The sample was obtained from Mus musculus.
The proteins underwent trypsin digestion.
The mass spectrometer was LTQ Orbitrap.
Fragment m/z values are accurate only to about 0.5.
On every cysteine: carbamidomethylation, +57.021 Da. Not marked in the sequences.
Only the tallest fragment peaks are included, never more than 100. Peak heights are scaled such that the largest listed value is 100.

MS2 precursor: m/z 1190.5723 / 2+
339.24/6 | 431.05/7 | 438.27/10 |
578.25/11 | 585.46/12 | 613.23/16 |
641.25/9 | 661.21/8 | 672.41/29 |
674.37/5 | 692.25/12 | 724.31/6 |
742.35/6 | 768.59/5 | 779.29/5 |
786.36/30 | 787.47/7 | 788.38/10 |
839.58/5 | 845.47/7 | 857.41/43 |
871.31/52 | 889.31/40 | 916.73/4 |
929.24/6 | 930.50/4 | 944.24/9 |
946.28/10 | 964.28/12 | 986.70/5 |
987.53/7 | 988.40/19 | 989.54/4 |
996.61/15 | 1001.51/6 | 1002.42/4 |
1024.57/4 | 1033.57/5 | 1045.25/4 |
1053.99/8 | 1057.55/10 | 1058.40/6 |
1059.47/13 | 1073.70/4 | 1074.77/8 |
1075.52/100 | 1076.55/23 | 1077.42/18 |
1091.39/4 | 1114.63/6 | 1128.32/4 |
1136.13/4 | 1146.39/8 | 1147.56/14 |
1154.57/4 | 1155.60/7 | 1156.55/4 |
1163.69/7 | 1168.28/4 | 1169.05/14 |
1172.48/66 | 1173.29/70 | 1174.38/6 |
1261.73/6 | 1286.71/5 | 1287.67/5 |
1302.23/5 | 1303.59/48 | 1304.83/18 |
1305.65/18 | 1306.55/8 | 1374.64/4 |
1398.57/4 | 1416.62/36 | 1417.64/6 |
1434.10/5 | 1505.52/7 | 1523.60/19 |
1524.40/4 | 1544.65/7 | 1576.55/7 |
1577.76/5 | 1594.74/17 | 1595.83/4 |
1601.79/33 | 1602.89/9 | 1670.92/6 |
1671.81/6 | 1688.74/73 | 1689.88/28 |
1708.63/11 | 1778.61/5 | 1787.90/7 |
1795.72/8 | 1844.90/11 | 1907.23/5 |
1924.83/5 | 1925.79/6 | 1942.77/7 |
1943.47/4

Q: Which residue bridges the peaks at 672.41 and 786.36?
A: They sit 113.95 apart, and that matches asparagine (N) (residue mass 114.04).

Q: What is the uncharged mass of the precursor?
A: 2379.130 Da, where the mass equals 2 times (m/z − 1.00728).

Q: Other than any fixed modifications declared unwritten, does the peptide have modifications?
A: Reportable modification: yes; a heavy SILAC label on R22.

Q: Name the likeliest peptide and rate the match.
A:
- LCDFGVSGQLIDSMANSFVGTR(+6): 0.99

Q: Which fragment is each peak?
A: y3 339.24, y4 438.27, y5 585.46, y6 672.41, b6-H2O 674.37, b6 692.25, b7 779.29, y7 786.36, y7+i 787.47, y8 857.41, b9-H2O 946.28, b9 964.28, y9 988.40, y9+i 989.54, y19²⁺ 996.61, y20²⁺ 1053.99, y10-H2O 1057.55, b10-H2O 1059.47, y10 1075.52, y10+i 1076.55, b10 1077.42, b11-H2O 1172.48, y12 1303.59, b13-H2O 1374.64, y13-H2O 1398.57, y13 1416.62, y13+i 1417.64, b14 1523.60, b14+i 1524.40, y14 1544.65, b15 1594.74, b15+i 1595.83, y15 1601.79, y15+i 1602.89, y16-H2O 1670.92, y16-NH3 1671.81, y16 1688.74, y16+i 1689.88, b16 1708.63, y17 1787.90, b17 1795.72, y18 1844.90, b18-H2O 1924.83, b18 1942.77

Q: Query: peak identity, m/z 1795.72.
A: The peak at m/z 1795.72 belongs to b17, i.e. the first 17 residues (LCDFGVSGQLIDSMANS), charge 1+.